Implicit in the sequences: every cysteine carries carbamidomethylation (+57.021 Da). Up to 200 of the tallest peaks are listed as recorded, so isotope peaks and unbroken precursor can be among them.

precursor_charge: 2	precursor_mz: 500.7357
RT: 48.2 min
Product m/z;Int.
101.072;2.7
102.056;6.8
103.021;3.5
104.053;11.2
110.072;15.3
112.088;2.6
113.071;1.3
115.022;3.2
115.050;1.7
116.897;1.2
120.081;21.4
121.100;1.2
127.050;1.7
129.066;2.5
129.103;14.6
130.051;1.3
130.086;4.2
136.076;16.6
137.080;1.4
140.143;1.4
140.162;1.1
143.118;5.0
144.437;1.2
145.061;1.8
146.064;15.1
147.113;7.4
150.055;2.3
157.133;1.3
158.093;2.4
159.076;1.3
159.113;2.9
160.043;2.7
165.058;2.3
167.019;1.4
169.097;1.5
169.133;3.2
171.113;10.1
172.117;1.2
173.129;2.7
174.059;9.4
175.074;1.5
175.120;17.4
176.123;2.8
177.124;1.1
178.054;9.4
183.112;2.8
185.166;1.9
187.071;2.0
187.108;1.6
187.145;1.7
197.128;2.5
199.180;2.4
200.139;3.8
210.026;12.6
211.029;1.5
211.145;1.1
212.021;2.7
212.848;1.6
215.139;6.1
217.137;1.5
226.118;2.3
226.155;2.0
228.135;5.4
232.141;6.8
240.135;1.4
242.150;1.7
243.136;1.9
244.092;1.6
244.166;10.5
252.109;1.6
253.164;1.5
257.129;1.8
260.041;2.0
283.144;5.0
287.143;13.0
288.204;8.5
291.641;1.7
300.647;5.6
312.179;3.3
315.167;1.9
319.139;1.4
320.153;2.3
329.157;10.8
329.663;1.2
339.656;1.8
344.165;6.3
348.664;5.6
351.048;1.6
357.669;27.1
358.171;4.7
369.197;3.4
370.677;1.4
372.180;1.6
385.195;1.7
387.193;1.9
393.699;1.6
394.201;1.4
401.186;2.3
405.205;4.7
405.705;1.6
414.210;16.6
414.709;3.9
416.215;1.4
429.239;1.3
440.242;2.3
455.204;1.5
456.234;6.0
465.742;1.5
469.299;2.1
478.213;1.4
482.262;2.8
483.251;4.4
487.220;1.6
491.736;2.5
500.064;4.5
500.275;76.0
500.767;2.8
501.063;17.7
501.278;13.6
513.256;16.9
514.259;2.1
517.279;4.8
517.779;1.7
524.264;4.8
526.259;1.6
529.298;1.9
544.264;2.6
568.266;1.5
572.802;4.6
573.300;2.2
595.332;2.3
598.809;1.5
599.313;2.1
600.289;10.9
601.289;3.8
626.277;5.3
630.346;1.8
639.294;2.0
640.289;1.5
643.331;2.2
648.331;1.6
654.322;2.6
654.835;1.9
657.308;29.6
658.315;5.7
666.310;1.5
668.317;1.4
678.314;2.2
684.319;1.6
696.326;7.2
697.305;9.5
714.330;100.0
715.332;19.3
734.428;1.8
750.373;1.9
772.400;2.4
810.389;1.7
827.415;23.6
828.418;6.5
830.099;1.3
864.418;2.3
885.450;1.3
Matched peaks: 714.330 (y(8)); 657.308 (y(7)); 357.669 (y(8)^2); 827.415 (y(9)); 715.332 (y(8) M+1); 175.120 (y(1)); 513.256 (y(5)); 414.210 (y(9)^2); 110.072 (immonium H); 146.064 (a(1)); 287.143 (b(2)); 104.053 (immonium M); 600.289 (y(6)); 329.157 (y(7)^2); 171.113 (LG internal); 697.305 (y(8)-17); 174.059 (b(1)); 696.326 (y(8)-18); 232.141 (y(2)); 828.418 (y(9) M+1); 344.165 (b(3)); 456.234 (y(4)); 658.315 (y(7) M+1); 300.647 (y(6)^2); 348.664 (y(8)-18^2); 228.135 (LGG internal); 143.118 (LG-28 internal); 358.171 (y(8)^2 M+1); 405.205 (y(9)-18^2); 414.709 (y(9)^2 M+1); 601.289 (y(6) M+1); 369.197 (y(3)); 176.123 (y(1) M+1); 112.088 (immonium R-17); 491.736 (precursor-18^2); 158.093 (y(1)-17); 320.153 (y(7)-18^2); 401.186 (b(4)); 514.259 (y(5) M+1); 639.294 (y(7)-18); 315.167 (LGGS internal); 257.129 (y(5)^2); 145.061 (GS internal); 115.050 (GG internal); 810.389 (y(9)-17); 127.050 (GS-18 internal); 291.641 (y(6)-18^2); 405.705 (y(9)-18^2 M+1); 172.117 (LG internal M+1)
Matches: {"(ac)-MLGGSGSHGR": "99%"}
PTMs: acetylation on the N-terminus | Calculated mass: 999.4556 Da | Share of listed intensity explained: 52% | Species: Homo sapiens | Precursor neutral mass: 999.457 Da | Residues whose order the peaks leave open: none

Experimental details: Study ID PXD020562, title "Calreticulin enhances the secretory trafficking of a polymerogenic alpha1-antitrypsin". The sample was obtained from Homo sapiens. Enzyme: trypsin. Precursor fragmentation: HCD.